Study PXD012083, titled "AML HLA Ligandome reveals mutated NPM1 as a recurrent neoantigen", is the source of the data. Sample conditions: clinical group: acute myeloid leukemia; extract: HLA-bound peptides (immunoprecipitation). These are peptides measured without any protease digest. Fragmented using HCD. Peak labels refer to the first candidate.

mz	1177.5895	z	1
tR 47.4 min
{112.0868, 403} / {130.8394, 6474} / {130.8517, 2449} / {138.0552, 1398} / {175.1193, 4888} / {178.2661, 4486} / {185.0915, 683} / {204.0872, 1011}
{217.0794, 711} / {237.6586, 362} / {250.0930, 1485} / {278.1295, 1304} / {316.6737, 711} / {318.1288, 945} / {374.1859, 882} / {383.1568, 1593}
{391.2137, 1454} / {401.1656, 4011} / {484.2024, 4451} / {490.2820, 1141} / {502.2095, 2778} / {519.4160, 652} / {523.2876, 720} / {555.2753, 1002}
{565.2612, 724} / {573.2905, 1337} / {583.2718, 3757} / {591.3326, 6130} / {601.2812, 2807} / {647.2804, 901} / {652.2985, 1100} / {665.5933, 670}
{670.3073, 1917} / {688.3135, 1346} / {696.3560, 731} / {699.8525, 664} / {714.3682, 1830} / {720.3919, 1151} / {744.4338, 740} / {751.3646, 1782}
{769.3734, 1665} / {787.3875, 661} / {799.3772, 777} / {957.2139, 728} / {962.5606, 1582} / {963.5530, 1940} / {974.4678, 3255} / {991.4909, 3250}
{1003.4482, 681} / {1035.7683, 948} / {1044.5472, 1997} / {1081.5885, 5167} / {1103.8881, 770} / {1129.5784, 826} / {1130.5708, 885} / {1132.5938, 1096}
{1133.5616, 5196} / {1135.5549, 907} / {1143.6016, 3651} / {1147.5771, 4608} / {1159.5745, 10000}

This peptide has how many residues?
The peptide is 11 residues long.

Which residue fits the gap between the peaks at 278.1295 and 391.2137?
The spacing comes out at 113.0842. That corresponds to leucine or isoleucine (L/I), residue mass 113.0841.

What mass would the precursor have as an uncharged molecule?
The neutral mass is 1176.582 Da, from (m/z − 1.00728) × 1.

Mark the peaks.
175.1193 -> y1 +R; 278.1295 -> y2 +C; 391.2137 -> y3 +I; 490.2820 -> y4 +V; 591.3326 -> y5 +T; 991.4909 -> y9; 688.3135 -> b7; 787.3875 -> b8 +V; 974.4678 -> y9-NH3; 670.3073 -> b7-H2O; 769.3734 -> b8-H2O; 1159.5745 -> p-H2O; 318.1288 -> int. SET; 401.1656 -> int. PSSE; 601.2812 -> int. PSSETV; 112.0868 -> immonium R-NH3

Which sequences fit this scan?
SVPSSETVICR, 0.99

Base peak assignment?
The peak at m/z 1159.5745 belongs to p-H2O, i.e. the whole peptide after loss of water.